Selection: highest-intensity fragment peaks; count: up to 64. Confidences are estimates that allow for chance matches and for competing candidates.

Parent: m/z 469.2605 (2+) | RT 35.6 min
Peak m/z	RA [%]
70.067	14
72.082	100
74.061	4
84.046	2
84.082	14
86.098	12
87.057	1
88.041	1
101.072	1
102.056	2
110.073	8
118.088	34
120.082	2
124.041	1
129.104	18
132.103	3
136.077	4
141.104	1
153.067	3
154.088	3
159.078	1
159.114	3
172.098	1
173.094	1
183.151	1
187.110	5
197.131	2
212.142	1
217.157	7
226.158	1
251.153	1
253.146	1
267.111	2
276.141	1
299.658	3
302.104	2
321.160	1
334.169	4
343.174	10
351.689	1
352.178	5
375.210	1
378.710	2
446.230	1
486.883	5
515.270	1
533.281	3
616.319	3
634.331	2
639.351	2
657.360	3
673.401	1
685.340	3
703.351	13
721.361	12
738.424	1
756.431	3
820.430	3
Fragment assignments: 118.088 -> y1 +V, 217.157 -> y2 +V, 276.141 -> b2 +KM(+15.99), 375.210 -> b3 +V, 533.281 -> b5 +GT, 634.331 -> b6 +T, 721.361 -> b7 +S, 820.430 -> b8 +V, 212.142 -> b2-CH4SO, 515.270 -> b5-H2O, 616.319 -> b6-H2O, 657.360 -> b7-CH4SO, 703.351 -> b7-H2O, 352.178 -> b7-H2O(2+), 756.431 -> b8-CH4SO, 159.078 -> int(GT), 159.114 -> int(SV-CO), 187.110 -> int(SV), 72.082 -> imm(V), 74.061 -> imm(T), 84.082 -> imm(K-NH3)
Possible peptides:
* KM(+15.99)VGTTSVV - 0.99
Matched intensity: 64%
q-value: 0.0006
Source protein: Transcriptional regulator QRICH1 (QRICH1, Q2TAL8)
Observed mass: 936.506 Da

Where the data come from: The material is from Homo sapiens. Conditions of this sample: strain: HAP1; material: cultured cells; extract: HLA class I immunopeptides (W6/32 immunoprecipitation). Note that the peptides were measured with no protease digestion. Instrument = Q Exactive HF; fragmentation = HCD.